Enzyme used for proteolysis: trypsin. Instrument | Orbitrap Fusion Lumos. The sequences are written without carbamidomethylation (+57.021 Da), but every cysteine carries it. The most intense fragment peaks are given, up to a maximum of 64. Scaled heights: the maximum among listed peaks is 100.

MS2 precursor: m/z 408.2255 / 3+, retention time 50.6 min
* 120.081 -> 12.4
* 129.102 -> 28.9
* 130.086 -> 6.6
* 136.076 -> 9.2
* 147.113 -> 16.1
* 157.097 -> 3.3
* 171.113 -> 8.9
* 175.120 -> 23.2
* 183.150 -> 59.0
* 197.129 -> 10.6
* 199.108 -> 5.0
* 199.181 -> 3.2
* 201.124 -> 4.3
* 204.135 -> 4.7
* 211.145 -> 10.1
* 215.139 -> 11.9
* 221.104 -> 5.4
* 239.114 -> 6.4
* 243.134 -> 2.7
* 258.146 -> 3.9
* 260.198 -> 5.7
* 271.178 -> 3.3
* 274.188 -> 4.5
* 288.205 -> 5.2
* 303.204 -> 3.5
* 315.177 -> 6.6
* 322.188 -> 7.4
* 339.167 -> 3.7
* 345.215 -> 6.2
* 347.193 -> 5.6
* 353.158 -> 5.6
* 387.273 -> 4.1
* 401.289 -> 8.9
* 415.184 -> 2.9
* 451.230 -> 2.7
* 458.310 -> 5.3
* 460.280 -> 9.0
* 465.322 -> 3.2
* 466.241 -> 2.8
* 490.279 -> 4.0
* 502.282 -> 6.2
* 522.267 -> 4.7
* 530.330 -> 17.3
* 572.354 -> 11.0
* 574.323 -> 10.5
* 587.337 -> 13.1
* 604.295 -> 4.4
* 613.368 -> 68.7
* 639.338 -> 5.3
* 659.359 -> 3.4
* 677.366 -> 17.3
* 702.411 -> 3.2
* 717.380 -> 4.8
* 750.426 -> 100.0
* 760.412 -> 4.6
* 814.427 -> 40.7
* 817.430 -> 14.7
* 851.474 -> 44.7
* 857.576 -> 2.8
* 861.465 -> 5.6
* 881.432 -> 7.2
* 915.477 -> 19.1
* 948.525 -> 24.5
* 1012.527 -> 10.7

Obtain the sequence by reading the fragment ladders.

Precursor neutral mass is 1221.655 Da (m/z 408.2255, charge state 3+).

y ions: C-terminus first, starting mass water plus a proton (19.018):
y1 175.120: +156.102 = R
y2 288.205: +113.085 = L/I
y3 401.289: +113.084 = L/I
y4 530.330: +129.041 = E
y5 677.366: +147.036 = M(+15.99)
y6 814.427: +137.061 = H
y7 915.477: +101.050 = T
y8 1012.527: +97.050 = P
MH+ - last y ion: 210.13 = perhaps L/I + P (order unknown)

Reading, N- to C-terminus: [gap 210.13]PTHM[Oxidation]ELLR (unresolved stretches are given as masses). Leu and Ile weigh the same, so both are written L.

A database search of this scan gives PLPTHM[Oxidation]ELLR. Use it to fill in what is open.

210.13 = PL (calculated 210.137)
Peptide mass: 1221.654 Da (calculated).

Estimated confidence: near certain, 99%
Identified fragments: y1 at 175.120 | a2 at 183.150 | b2 at 211.145 | y2-NH3 at 271.178 | y2 at 288.205 | y3 at 401.289 | y4 at 530.330 | y5-CH4SO at 613.368 | y5-H2O at 659.359 | y5 at 677.366 | y6-CH4SO at 750.426 | y6 at 814.427 | y7-CH4SO at 851.474 | y7 at 915.477 | y8-CH4SO at 948.525 | y8 at 1012.527